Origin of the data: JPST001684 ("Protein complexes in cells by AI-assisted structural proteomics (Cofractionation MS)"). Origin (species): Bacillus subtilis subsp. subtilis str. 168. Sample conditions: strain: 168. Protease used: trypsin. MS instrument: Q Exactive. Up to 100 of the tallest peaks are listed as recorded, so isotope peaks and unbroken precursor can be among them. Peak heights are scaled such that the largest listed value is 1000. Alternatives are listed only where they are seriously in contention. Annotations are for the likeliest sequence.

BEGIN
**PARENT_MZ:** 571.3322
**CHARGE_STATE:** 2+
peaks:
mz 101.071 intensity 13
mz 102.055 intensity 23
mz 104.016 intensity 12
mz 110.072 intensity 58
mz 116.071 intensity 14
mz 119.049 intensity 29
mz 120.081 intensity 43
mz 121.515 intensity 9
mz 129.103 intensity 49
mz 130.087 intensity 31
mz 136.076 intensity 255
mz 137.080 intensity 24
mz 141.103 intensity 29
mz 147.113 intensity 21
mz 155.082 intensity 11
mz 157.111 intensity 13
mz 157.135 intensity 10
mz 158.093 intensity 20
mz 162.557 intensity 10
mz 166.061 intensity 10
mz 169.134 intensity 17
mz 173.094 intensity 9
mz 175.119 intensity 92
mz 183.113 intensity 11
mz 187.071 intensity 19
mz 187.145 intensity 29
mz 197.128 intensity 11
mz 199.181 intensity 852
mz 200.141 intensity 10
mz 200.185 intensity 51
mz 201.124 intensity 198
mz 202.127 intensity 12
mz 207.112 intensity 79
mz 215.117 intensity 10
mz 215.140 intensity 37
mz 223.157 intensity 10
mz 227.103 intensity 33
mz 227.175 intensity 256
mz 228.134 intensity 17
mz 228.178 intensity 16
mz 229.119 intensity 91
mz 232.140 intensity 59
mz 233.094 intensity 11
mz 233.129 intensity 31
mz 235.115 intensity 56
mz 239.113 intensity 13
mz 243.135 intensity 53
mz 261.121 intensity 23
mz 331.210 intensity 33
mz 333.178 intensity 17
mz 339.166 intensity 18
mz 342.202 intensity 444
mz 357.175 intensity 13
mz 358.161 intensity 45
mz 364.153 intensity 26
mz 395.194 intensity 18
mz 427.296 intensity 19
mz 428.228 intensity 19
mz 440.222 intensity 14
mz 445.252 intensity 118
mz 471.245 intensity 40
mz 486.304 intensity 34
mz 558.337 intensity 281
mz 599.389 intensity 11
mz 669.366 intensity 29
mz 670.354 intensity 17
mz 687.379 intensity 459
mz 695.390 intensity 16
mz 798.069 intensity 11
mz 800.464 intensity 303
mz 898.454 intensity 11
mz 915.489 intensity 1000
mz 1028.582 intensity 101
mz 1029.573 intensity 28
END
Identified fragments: [(175.119, "y1 +R"), (232.140, "y2 +G"), (331.210, "y3 +V"), (445.252, "y4 +N"), (558.337, "y5 +L"), (687.379, "y6 +E"), (800.464, "y7 +I"), (915.489, "y8 +D"), (1028.582, "y9 +L"), (227.175, "b2 +LL"), (342.202, "b3 +D"), (158.093, "y1-17"), (215.117, "y2-17"), (428.228, "y4-17"), (669.366, "y6-18"), (670.354, "y6-17"), (199.181, "a2"), (200.141, "internal LN-28"), (201.124, "internal LD-28"), (215.140, "internal IE-28"), (228.134, "internal LN"), (229.119, "internal LD"), (243.135, "internal IE"), (339.166, "internal ELN-18"), (357.175, "internal ELN"), (358.161, "internal DIE"), (471.245, "internal LDIE"), (102.055, "imm E"), (200.185, "a2 isotope"), (202.127, "internal LD-28 isotope"), (228.178, "b2 isotope")]
First choice: LLDIELNVGR
ID confidence: almost certain, 99%
Other contenders: none found
Chemical formula: C50H88N14O16 | Mass error: -0.4 ppm | Neutral mass: 1140.650 Da